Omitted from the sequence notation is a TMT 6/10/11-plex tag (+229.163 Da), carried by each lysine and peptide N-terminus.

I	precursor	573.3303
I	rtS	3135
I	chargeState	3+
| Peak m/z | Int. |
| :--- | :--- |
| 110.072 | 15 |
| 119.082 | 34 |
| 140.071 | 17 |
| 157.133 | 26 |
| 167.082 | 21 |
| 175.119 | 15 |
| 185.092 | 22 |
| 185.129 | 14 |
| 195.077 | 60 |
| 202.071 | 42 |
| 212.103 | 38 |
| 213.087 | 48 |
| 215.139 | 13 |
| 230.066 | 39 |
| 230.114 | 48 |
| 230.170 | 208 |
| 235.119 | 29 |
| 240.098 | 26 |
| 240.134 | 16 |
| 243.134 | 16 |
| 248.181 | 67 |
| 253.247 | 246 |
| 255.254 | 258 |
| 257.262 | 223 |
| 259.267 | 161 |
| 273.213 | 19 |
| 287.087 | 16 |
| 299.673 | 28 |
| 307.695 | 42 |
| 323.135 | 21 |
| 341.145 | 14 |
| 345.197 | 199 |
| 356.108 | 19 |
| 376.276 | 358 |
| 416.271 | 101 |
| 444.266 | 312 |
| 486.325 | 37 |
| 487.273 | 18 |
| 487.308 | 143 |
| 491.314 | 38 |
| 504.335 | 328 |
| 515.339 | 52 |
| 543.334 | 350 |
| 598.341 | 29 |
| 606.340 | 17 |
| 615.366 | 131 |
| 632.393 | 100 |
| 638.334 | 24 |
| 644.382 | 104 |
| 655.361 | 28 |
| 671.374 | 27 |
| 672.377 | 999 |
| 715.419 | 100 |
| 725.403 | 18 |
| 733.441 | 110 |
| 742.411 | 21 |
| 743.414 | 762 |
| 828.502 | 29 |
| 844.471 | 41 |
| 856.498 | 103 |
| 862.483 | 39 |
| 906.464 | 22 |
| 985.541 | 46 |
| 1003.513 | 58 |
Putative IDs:
1. DVVEAIETQQK | almost certain, 99%
Modifications: only the fixed ones; Formula: C69[13C]8H130N16[15N]2O25; Monoisotopic mass: 1716.9664 Da; Mass error: +1.6 ppm; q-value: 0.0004; Source protein: ATP synthase 24 kDa subunit, mitochondrial (KIW84_071369, A0A9D4VI41); Position in protein: 296-306; Neutral mass: 1716.969 Da; Order taken from the database: none
Annotated peaks: 376.276 (y1); 504.335 (y2); 632.393 (y3); 733.441 (y4); 862.483 (y5); 345.197 (b1); 444.266 (b2); 543.334 (b3); 672.377 (b4); 743.414 (b5); 856.498 (b6); 985.541 (b7); 486.325 (y2-H2O); 487.308 (y2-NH3); 615.366 (y3-NH3); 844.471 (y5-H2O); 725.403 (b5-H2O); 416.271 (a2); 515.339 (a3); 644.382 (a4); 715.419 (a5); 828.502 (a6); 157.133 (AI-CO internal); 185.129 (AI internal); 212.103 (TQ-H2O internal); 215.139 (IE-CO internal); 230.114 (TQ internal); 243.134 (IE internal); 230.170 (intact tag)

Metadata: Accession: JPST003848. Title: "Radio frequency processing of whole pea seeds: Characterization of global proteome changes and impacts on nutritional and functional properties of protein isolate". Origin (species): Lathyrus oleraceus subsp. oleraceus. Sample conditions: material: seed protein isolate. Proteins were subjected to digestion with trypsin. Instrument: Q Exactive.